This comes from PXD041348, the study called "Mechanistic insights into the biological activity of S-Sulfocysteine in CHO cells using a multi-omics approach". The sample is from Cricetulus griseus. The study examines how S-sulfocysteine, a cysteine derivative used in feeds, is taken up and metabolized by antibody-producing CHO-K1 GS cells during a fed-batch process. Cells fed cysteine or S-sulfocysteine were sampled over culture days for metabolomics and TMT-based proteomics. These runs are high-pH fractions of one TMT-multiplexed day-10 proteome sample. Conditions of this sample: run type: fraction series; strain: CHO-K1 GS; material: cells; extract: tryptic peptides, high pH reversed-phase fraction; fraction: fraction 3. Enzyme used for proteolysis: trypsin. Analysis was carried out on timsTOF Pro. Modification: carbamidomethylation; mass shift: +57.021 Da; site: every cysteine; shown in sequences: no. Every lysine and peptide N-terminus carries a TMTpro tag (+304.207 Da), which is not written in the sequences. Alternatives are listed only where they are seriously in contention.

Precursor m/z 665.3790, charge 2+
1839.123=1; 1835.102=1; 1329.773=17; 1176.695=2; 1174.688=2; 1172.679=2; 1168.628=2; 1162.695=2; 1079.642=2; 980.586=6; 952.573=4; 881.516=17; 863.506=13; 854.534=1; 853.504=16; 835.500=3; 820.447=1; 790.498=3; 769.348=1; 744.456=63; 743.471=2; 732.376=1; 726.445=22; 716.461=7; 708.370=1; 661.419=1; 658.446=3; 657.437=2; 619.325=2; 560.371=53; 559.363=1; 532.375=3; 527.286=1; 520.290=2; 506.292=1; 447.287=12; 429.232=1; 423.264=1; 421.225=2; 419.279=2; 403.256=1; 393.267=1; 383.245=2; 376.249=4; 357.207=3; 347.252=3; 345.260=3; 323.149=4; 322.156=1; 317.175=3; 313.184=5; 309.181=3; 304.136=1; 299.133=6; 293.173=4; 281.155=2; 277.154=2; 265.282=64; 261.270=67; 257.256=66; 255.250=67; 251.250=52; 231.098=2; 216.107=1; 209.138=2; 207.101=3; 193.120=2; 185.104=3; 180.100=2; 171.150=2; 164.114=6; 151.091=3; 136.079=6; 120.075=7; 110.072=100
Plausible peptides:
* AALPSHVVTM 0.99
Modifications: only the fixed ones; Chemical formula: C53[13C]7H101N13[15N]2O16S; Theoretical neutral mass: 1328.7447 Da; Intensity explained: 39%; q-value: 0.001; Peptide ends: one end was not made by the enzyme
Fragment assignments: {"110.072": "immonium H", "376.249": "b1", "447.287": "b2", "520.290": "internal PSHVV", "532.375": "a3", "560.371": "b3", "716.461": "a5", "726.445": "b5-H2O", "744.456": "b5", "863.506": "b6-H2O", "881.516": "b6", "980.586": "b7", "1079.642": "b8", "1162.695": "b9-H2O"}